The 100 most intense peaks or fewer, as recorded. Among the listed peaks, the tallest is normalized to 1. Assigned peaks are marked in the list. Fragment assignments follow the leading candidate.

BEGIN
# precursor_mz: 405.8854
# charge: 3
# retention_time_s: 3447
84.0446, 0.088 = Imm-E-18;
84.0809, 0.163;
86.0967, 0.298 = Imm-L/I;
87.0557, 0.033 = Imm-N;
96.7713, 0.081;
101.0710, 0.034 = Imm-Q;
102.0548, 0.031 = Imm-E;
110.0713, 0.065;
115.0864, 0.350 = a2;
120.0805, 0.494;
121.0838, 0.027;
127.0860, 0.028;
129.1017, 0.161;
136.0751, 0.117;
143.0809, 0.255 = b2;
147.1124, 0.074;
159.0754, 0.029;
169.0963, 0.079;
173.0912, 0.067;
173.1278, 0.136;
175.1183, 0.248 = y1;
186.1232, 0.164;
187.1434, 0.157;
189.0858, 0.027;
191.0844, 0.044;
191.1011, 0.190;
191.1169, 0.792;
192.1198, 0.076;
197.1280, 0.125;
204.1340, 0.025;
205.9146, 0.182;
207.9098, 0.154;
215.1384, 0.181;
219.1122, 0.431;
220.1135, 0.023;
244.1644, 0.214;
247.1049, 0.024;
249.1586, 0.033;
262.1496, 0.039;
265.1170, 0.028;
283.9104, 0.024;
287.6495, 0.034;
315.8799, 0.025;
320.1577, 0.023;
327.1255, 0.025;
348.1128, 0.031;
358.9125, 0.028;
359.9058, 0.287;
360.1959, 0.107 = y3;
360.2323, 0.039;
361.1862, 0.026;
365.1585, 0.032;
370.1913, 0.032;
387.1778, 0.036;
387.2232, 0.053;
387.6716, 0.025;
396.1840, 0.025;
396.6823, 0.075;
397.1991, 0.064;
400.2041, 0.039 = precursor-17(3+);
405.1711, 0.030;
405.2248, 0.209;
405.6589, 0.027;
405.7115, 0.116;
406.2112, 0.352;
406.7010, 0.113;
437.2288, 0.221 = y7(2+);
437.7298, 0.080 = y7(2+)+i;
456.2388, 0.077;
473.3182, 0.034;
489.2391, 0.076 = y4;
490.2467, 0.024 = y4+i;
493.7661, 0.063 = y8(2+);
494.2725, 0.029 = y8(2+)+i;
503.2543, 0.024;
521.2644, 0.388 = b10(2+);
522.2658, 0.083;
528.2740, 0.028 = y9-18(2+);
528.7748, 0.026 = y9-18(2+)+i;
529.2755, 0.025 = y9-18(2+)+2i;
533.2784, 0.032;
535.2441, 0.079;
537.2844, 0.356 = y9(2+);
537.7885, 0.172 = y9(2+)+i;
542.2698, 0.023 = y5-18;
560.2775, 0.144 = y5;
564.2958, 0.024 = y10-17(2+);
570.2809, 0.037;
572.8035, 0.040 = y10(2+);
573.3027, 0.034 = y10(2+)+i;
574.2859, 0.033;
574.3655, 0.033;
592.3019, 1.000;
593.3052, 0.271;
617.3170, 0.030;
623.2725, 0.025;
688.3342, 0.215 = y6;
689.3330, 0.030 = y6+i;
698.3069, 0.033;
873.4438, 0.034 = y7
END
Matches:
  AASLK(cam)QAEANR | 0.90
Modifications: carbamidomethylation on K5
Calculated monoisotopic mass: 1214.6367 Da
Error: -2.0 ppm
Share of listed intensity explained: 31%
Backbone bonds with an ion: 9 of 10
Stretches of unproven order: A9-N10

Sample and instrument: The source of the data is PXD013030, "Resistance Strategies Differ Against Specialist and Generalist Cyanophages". Recorded for this sample: organism: Synechococcus; treatment: cyanophage infection. The enzyme used for digestion was trypsin. Instrument used: Q Exactive. Fragmentation used: HCD.